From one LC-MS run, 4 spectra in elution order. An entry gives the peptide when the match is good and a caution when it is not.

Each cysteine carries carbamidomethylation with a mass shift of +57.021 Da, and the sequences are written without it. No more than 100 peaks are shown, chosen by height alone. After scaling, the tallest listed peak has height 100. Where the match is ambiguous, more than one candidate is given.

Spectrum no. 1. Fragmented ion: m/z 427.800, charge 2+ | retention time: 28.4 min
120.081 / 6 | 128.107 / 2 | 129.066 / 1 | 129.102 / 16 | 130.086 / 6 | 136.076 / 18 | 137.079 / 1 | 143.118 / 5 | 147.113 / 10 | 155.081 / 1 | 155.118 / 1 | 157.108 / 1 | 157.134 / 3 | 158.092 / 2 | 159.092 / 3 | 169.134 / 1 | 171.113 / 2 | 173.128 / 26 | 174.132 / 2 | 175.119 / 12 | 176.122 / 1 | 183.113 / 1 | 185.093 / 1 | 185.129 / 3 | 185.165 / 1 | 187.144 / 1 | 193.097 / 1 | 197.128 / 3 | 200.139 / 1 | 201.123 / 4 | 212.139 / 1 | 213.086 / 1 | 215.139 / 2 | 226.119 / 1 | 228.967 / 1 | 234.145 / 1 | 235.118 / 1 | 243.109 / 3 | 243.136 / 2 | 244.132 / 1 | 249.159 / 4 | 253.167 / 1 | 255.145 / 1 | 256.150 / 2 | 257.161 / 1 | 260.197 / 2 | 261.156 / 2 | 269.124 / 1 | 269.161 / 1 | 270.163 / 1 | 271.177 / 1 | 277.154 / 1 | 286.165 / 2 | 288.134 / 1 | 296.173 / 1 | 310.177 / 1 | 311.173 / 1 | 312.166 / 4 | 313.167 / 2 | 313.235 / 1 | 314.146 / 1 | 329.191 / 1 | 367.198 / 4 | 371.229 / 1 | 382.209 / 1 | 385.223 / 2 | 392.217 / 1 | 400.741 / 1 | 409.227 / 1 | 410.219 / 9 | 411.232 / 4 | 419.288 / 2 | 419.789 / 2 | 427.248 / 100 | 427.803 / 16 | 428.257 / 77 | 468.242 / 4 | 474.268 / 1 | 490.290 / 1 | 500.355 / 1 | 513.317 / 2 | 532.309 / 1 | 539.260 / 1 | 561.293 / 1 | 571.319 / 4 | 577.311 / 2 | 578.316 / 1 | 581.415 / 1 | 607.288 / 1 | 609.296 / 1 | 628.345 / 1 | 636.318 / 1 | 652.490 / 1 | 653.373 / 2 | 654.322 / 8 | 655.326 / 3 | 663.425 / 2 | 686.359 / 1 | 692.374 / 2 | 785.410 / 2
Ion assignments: y1-H2O (157.108), y1-NH3 (158.092), y1 (175.119), y1 13C (176.122), b2-NH3 (253.167), y2-NH3 (257.161), precursor-NH3(2+) (419.288), precursor-NH3(2+) 13C (419.789), precursor(2+) (427.803), b5 (581.415)
Candidate sequences: {"RLVLVVR": "80%"}

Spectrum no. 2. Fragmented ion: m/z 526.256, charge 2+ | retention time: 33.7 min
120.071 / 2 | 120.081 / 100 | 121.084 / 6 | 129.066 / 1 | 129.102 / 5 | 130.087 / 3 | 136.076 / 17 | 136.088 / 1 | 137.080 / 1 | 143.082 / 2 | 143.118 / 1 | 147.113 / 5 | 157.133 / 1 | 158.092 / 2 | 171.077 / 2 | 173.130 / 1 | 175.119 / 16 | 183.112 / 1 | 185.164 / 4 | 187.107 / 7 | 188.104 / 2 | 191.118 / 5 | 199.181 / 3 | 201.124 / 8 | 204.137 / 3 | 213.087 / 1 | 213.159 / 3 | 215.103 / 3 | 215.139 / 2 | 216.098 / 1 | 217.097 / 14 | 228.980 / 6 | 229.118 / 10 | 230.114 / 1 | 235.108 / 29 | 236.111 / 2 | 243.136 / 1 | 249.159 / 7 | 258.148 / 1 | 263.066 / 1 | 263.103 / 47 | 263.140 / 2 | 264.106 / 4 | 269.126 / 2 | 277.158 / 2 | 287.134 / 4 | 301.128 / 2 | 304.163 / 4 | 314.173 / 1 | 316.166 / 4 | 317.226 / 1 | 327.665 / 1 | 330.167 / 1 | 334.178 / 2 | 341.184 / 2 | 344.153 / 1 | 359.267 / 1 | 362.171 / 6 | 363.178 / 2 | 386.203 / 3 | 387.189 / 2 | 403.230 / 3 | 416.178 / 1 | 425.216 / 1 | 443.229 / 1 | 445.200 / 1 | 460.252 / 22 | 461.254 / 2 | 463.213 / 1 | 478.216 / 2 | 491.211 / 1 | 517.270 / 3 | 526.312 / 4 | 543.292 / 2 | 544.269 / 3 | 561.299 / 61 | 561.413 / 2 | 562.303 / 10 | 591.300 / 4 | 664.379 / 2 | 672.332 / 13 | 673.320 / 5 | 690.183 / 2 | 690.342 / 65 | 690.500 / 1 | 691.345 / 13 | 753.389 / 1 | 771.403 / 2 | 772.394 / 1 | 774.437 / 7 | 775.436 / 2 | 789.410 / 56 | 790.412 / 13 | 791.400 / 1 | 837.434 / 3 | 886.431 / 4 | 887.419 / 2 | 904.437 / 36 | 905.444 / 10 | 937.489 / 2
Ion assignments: imm. F (120.081), imm. F 13C (121.084), y1-NH3 (158.092), y1 (175.119), internal DV-CO (187.107), internal VE-CO (201.124), internal DV (215.103), internal VE (229.118), a2 (235.108), a2 13C (236.111), b2 (263.103), b2 13C (264.106), y2-NH3 (287.134), y2 (304.163), internal VET (330.167), a3 (334.178), b3 (362.171), b3 13C (363.178), y3-NH3 (386.203), internal VETG (387.189), y3 (403.230), y4-NH3 (443.229), y4 (460.252), y4 13C (461.254), b4 (491.211), y5-H2O (543.292), y5-NH3 (544.269), y5 (561.299), y5 13C (562.303), y6-H2O (672.332), y6-NH3 (673.320), y6 (690.342), y6 13C (691.345), y7-H2O (771.403), y7 (789.410), y7 13C (790.412), y8-H2O (886.431), y8 (904.437), y8 13C (905.444)
Candidate sequences: {"FDVETGVER": "99%"}
Explained intensity: 78%

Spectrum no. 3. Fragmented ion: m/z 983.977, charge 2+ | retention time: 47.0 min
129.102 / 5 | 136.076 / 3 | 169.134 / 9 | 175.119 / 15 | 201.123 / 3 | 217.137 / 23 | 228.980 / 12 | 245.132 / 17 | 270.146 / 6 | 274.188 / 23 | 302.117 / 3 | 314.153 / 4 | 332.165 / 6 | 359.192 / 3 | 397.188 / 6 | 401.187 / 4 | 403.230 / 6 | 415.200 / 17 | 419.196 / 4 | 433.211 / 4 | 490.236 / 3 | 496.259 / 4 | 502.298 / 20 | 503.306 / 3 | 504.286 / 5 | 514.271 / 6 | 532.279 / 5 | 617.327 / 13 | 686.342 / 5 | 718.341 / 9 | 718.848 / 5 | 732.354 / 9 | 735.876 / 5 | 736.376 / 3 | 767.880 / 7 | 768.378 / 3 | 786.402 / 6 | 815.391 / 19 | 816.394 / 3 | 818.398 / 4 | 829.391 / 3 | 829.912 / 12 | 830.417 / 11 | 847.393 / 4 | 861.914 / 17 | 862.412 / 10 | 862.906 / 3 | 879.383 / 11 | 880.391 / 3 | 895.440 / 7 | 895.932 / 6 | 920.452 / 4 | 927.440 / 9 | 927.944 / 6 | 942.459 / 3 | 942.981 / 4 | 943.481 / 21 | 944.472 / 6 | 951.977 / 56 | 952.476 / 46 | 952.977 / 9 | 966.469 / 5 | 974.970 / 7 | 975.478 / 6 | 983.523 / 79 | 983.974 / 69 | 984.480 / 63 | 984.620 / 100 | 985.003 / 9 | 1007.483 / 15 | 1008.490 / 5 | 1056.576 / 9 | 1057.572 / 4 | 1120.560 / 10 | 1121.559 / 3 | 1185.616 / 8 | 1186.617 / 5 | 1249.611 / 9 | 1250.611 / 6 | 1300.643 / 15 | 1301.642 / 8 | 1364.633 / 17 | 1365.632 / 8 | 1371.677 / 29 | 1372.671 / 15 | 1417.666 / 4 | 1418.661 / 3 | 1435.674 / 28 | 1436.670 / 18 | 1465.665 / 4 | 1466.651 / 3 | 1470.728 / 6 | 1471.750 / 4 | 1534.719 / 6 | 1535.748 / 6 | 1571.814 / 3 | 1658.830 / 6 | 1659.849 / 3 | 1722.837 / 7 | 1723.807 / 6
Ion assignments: y1 (175.119), internal TV (201.123), a2 (217.137), b2 (245.132), y2 (274.188), b3-H2O (314.153), b3 (332.165), internal STVA (359.192), y3 (403.230), b4-H2O (415.200), internal MSTV (419.196), b4 (433.211), y4 (502.298), y4 13C (503.306), a5 (504.286), b5-H2O (514.271), b5 (532.279), y5 (617.327), b7 (718.341), y6 (732.354), y13-CH4SO(2+) (735.876), y13-CH4SO(2+) 13C (736.376), y13(2+) (767.880), y13(2+) 13C (768.378), y14-CH4SO(2+) (786.402), y7-CH4SO (815.391), y7-CH4SO 13C (816.394), y14(2+) (818.398), b8-H2O (829.391), y15-CH4SO(2+) (829.912), y15-CH4SO(2+) 13C (830.417), b8 (847.393), y15(2+) (861.914), y15(2+) 13C (862.412), y15(2+) 13C2 (862.906), y7 (879.383), y7 13C (880.391), y16-CH4SO(2+) (895.440), y16(2+) (927.440), y16(2+) 13C (927.944), b9-H2O (942.459), y8-CH4SO (943.481), precursor-CH4SO(2+) (951.977), precursor-CH4SO(2+) 13C (952.476), precursor-CH4SO(2+) 13C2 (952.977), precursor-H2O(2+) (974.970), precursor-H2O(2+) 13C (975.478), precursor(2+) (983.974), precursor(2+) 13C (984.480), y8 (1007.483), y8 13C (1008.490), y9-CH4SO (1056.576), y9-CH4SO 13C (1057.572), y9 (1120.560), y9 13C (1121.559), y10-CH4SO (1185.616), y10-CH4SO 13C (1186.617), y10 (1249.611), y10 13C (1250.611), y11-CH4SO (1300.643), y11-CH4SO 13C (1301.642), y11 (1364.633), y11 13C (1365.632), y12-CH4SO (1371.677), y12-CH4SO 13C (1372.671), y12-H2O (1417.666), y12-H2O 13C (1418.661), y12 (1435.674), y12 13C (1436.670), b13 (1465.665), y13 (1534.719), y15-CH4SO (1658.830), y15 (1722.837)
Candidate sequences: {"IMSTVADELKM(+15.99)DDVEVR": "99%"}
Explained intensity: 74%

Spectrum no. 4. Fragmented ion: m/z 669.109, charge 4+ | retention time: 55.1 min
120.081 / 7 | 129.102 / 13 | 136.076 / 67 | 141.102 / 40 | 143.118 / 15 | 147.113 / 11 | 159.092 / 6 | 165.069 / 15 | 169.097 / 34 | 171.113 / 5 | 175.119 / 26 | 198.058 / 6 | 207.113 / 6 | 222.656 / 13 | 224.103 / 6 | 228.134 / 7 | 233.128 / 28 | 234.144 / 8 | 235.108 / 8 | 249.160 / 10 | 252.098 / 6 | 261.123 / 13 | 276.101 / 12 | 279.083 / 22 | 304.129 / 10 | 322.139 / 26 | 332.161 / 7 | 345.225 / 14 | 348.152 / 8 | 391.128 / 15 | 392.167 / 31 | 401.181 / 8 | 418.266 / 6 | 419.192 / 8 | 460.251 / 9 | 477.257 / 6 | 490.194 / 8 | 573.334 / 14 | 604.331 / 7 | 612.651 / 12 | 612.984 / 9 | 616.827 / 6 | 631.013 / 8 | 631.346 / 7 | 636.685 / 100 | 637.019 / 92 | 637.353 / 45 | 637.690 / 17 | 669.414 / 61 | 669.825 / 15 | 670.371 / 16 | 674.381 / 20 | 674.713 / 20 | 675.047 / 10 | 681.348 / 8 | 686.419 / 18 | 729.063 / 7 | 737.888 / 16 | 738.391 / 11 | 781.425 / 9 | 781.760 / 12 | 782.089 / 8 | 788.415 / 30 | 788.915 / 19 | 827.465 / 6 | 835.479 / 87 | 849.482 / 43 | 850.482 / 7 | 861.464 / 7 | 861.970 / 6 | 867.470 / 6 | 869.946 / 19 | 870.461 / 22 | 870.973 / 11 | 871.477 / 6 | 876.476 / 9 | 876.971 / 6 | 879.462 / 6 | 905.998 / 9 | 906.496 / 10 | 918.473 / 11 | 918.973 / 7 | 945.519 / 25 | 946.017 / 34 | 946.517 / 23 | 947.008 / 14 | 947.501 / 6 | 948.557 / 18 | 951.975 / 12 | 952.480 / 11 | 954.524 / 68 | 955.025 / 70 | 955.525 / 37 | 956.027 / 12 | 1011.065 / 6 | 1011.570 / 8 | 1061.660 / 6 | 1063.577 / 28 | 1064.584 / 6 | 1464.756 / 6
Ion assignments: imm. Y (136.076), a2 (141.102), b2 (169.097), y1 (175.119), y3(2+) (222.656), internal YSA-H2O (304.129), internal YSA (322.139), b3 (332.161), b4-H2O (401.181), b4 (419.192), y17(3+) (604.331), y18(3+) (636.685), y18(3+) 13C (637.019), y18(3+) 13C2 (637.353), y18(3+) 13C3 (637.690), y19(3+) (674.381), y19(3+) 13C (674.713), y19(3+) 13C2 (675.047), y22(3+) (781.425), y22(3+) 13C (781.760), y22(3+) 13C2 (782.089), y17(2+) (905.998), y17(2+) 13C (906.496), y18-H2O(2+) (945.519), y18-NH3(2+) (946.017), y18-NH3(2+) 13C (946.517), y18(2+) (954.524), y18(2+) 13C (955.025), y18(2+) 13C2 (955.525), y18(2+) 13C3 (956.027), y19(2+) (1011.065), y19(2+) 13C (1011.570)
Candidate sequences: {"APYSAYLPASSLLGRPANVGEDLRR": "90%"}
Explained intensity: 49%

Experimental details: Experimental condition: organism: Metallosphaera javensis and Candidatus Micrarchaeota ARM-1; material: whole cells; treatment: co-culture with symbiont ARM-1. The peptides result from digestion with trypsin. Spectra were recorded on Orbitrap Exploris 480 using HCD fragmentation.